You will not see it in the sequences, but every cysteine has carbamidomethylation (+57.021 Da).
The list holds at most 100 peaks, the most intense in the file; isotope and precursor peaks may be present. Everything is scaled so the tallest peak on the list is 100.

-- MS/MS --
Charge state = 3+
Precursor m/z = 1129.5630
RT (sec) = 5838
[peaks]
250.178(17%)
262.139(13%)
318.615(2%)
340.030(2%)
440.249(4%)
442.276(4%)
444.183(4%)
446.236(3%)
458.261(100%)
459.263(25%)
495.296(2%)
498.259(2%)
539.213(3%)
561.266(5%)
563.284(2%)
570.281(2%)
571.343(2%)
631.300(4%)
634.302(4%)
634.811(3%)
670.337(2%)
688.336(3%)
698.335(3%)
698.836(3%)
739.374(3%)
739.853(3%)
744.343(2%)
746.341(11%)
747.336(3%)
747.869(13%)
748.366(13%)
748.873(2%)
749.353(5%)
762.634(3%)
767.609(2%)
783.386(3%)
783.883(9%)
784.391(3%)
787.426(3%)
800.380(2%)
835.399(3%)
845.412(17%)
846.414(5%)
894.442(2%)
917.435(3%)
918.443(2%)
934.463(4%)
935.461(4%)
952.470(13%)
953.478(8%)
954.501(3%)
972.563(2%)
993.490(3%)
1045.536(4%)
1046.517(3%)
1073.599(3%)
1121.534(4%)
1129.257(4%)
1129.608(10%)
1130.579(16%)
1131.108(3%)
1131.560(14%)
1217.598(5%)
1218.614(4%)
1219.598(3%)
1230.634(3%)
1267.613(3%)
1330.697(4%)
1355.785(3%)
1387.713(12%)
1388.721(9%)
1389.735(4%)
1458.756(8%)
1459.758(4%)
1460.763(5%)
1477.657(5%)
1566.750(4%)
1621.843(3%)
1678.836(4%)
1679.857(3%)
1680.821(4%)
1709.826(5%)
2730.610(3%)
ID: QPENSPLSVWEQVAISYAGLN[-17.0265]GYIDTIPVDK - speculative, 35%
Peak annotations:
458.261: y4
459.263: y4 13C
748.366: b7-H2O
262.139: y2
952.470: b9
1387.713: y13
1388.721: y13 13C
953.478: b9 13C
1458.756: y14
749.353: b7-NH3
1217.598: y11
1460.763: y14 13C2
1121.534: b10-NH3
1678.836: b15
1389.735: y13 13C2
934.463: b9-H2O
1459.758: y14 13C
1330.697: y12
1045.536: y9-H2O
935.461: b9-H2O 13C
440.249: y4-H2O
1621.843: y15
787.426: y7
539.213: b5-NH3
1267.613: b11
835.399: b8-H2O
571.343: y5

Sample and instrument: The sample was prepared from Synechocystis sp. PCC 6803 substr. GT-S. Conditions of this sample: treatment: BS3 chemical cross-linking. The protein sample was treated with trypsin for digestion. The spectra were recorded on Q Exactive HF.